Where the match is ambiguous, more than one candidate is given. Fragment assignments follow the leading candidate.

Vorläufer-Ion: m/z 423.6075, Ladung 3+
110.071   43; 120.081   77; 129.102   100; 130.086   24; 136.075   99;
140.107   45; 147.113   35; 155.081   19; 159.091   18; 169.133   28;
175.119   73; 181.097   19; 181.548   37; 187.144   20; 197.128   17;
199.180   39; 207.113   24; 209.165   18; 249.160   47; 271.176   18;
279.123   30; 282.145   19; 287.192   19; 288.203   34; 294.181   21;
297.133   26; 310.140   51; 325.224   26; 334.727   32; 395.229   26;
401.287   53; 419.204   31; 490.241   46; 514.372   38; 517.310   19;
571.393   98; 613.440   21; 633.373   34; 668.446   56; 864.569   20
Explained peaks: y1 175.119, y2 288.203, y3 401.287, y4 514.372, y5 571.393, y6 668.446, y6^2 334.727, y8 864.569, y2-NH3 271.176, a2 249.160, int. PVP 294.181, int. KPV 325.224, imm Y 136.075
What it could be:
1) YIKPVPGLLLR (0.99)
Elemental formula: C62H105N15O13 | Calculated monoisotopic mass: 1267.8016 Da | Matched intensity: 41% | Backbone bonds with an ion: 7 of 10 | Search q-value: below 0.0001

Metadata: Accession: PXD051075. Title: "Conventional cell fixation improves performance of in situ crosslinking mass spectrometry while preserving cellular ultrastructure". The study's record names Escherichia coli and Homo sapiens. Sample conditions: strain: A549; material: cells; treatment: no fixation; dose: 1 mM labeling reagent; time: 30 min labeling; medium: Ham's F-12K with 10% FBS. Digestion was done with trypsin. Fragmentation was carried out by HCD, with Orbitrap Eclipse as the instrument.